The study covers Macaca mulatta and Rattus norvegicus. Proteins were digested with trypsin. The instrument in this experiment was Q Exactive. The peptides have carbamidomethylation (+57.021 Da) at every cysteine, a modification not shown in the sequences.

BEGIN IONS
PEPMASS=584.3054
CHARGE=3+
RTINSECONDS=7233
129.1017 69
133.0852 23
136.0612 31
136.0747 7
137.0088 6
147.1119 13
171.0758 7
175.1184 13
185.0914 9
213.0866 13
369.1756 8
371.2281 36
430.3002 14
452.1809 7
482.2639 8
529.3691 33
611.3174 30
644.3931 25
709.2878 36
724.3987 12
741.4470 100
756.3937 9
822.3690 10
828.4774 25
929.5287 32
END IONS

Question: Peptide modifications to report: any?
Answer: Reportable modification: yes; phosphorylation on S4.

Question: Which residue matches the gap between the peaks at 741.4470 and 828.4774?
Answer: The residue matching the gap of 87.0304 is serine (S), residue mass 87.0320.

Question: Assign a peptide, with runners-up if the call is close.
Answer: AKNS[+79.9663]DLLTSPDVGLLK
Match confidence: firm

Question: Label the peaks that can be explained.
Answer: y1-H2O at 129.1017, y1 at 147.1119, internal-SP at 185.0914, internal-PD at 213.0866, internal-PDVG at 369.1756, y7 2+ at 371.2281, y4 at 430.3002, y5 at 529.3691, b6-H3PO4 at 611.3174, y6 at 644.3931, b6 at 709.2878, b7-H3PO4 at 724.3987, y7 at 741.4470, b7 at 822.3690, y8 at 828.4774, y9 at 929.5287

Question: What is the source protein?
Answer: Transcription factor Jun (Jun, P17325, Rattus norvegicus), residues 55 to 70 (shared; other genes: 1).

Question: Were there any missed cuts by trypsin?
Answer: 1, namely after K2.